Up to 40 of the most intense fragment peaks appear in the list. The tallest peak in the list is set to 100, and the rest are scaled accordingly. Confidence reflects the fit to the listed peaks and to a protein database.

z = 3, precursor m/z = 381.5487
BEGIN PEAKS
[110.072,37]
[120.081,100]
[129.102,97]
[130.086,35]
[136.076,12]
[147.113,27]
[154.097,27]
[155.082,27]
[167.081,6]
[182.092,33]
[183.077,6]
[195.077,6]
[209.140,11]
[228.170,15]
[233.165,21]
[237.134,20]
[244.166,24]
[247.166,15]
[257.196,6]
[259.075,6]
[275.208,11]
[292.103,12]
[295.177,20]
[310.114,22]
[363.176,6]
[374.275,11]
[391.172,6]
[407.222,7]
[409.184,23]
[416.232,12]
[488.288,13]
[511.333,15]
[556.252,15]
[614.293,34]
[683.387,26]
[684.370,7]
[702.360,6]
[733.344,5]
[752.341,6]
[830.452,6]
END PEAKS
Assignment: QALFGDHVKK
Confidence in the match: very strong
PTMs: none; Theoretical neutral mass: 1141.6244 Da; Mass error: -0.1 ppm; Intensity explained: 71%; From protein: Monoacylglycerol lipase ABHD2 (ABHD2, P08910); Taxon: Homo sapiens; Residues whose order the peaks leave open: Q1-L3, G5-D6
Assignments: {"y1": 147.113, "y2": 275.208, "y3": 374.275, "y4": 511.333, "y6": 683.387, "y7": 830.452, "y1-18": 129.102, "y1-17": 130.086, "y2-18": 257.196, "y7-17^2+": 407.222, "b2-18": 182.092, "b2-17": 183.077, "b3-18": 295.177, "b6-18": 614.293, "b7-17": 752.341, "internal HV-28": 209.140, "internal VK": 228.170, "internal HV": 237.134, "internal GDH": 310.114, "internal GDHV": 409.184, "imm H": 110.072, "imm F": 120.081}

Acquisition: In terms of species, the sample is from Homo sapiens. Digestion: trypsin. Fragmentation = HCD.